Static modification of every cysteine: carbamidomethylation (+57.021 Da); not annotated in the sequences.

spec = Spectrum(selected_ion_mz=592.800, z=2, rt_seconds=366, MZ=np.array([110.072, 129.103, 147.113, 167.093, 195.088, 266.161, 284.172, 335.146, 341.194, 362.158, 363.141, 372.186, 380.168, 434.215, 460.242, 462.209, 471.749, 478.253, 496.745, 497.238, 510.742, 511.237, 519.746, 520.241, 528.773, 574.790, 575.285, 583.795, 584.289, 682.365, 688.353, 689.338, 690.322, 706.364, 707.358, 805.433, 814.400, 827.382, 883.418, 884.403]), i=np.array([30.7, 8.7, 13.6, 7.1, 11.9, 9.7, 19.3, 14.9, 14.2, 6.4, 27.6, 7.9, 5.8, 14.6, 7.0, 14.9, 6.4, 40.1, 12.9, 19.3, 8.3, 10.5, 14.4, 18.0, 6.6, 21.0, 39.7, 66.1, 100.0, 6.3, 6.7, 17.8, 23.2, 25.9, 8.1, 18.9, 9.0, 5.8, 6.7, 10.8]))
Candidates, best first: {"QGGHVLDHGHK": "99%"}
PTMs: none | Calculated mass: 1183.5847 Da | Intensity explained: 76% | Bond coverage: 8 of 10 | Taxon: Homo sapiens | Residues the ladder does not order: L6-D7
Fragment ions:
ion	m/z
H immonium	110.072
y1-H2O	129.103
y1	147.113
internal GH-CO	167.093
internal GH	195.088
y2-H2O	266.161
y2	284.172
y3	341.194
b4-H2O	362.158
b4-NH3	363.141
b4	380.168
y4-H2O	460.242
b5-NH3	462.209
y8++	471.749
y4	478.253
b10-H2O++	510.742
b10-NH3++	511.237
b10++	519.746
y10++	528.773
prec-H2O++	583.795
prec-NH3++	584.289
y6-H2O	688.353
b7-H2O	689.338
b7-NH3	690.322
y6	706.364
y7	805.433
b8-NH3	827.382
b9-H2O	883.418
b9-NH3	884.403

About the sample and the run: The sample was taken from Homo sapiens. For these spectra the fragmentation method was HCD.